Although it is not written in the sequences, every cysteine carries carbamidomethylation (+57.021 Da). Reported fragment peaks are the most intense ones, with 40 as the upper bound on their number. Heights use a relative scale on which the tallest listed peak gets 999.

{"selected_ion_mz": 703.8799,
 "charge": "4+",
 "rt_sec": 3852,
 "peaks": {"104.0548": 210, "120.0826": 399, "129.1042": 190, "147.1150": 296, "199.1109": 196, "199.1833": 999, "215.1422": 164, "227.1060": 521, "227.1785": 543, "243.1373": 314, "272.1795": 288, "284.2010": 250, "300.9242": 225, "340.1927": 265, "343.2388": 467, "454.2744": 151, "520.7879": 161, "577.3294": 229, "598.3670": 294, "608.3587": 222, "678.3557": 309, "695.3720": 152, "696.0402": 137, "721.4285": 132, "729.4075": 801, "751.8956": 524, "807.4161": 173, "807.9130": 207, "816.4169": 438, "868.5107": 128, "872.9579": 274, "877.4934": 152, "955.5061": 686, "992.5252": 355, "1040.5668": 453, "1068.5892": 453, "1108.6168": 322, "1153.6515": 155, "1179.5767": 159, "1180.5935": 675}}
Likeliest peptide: KINELMPEIIEFSDLGDFIHQPVK, secure
Monoisotopic mass: 2811.4517 Da; Intensity explained: 79%
Assigned peaks: [(147.12, "y1+ +K"), (343.24, "y3+ +PV"), (608.36, "y5+ +HQ"), (868.51, "y7+ +FI"), (1040.57, "y9+ +GD"), (520.79, "y9++"), (1153.65, "y10+ +L"), (577.33, "y10++"), (678.36, "y12++ +SD"), (751.90, "y13++ +F"), (816.42, "y14++ +E"), (872.96, "y15++ +I"), (695.37, "y18+++ +PEI"), (598.37, "b5+"), (729.41, "b6+ +M"), (955.51, "b8+ +PE"), (1068.59, "b9+ +I"), (129.10, "y1-H2O+"), (454.27, "y4-NH3+"), (807.42, "y14-H2O++"), (807.91, "y14-NH3++"), (199.11, "PE-CO internal"), (199.18, "II-CO internal"), (215.14, "EL-CO internal"), (227.11, "PE internal"), (227.18, "II internal"), (243.14, "EL internal"), (340.19, "PEI internal"), (104.05, "Imm-M"), (120.08, "Imm-F")]

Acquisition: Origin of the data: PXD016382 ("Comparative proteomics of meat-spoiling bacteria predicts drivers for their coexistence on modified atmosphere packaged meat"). The sample: material: bacterial cells; medium: meat simulation medium; time: exponential growth phase. The peptides come from proteins digested with trypsin. The instrument in this experiment was Q Exactive HF-X; ions were fragmented by HCD.